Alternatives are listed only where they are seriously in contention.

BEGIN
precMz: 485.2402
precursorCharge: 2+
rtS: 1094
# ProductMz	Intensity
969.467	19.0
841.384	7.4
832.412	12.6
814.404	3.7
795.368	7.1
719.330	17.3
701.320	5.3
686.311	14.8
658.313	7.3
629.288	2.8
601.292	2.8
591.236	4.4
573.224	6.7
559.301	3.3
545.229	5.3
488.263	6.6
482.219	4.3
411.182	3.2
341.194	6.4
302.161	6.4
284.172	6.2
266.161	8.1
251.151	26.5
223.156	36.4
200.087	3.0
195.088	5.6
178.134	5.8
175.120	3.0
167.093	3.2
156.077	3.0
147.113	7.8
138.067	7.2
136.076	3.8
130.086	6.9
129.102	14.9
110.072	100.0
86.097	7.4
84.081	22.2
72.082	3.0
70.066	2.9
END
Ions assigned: 147.11 y_1, 284.17 y_2, 341.19 y_3, 488.26 y_4, 559.30 y_5, 719.33 y_6, 832.41 y_7, 251.15 b_2, 411.18 b_3, 482.22 b_4, 629.29 b_5, 686.31 b_6, 129.10 y_1-H2O, 130.09 y_1-NH3, 266.16 y_2-H2O, 223.16 a_2, 601.29 a_5, 658.31 a_6, 167.09 internal GH-CO, 195.09 internal GH, 84.08 immonium K-NH3, 86.10 immonium L/I, 110.07 immonium H
Potential peptides:
1) HLC[Carbamidomethyl]AFGHK: very strong
Modifications: carbamidomethylation on C3; Theoretical neutral mass: 968.4651 Da; Mass error: +0.8 ppm; Cleavages seen: 7 of 7; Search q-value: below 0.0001; Measured neutral mass: 968.466 Da; Order taken from the database: none

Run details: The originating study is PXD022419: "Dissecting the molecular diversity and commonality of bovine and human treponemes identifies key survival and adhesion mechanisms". Sample conditions: organism: Treponema phagedenis; material: cell pellet. Proteolysis was carried out with trypsin. Acquisition instrument: Q Exactive.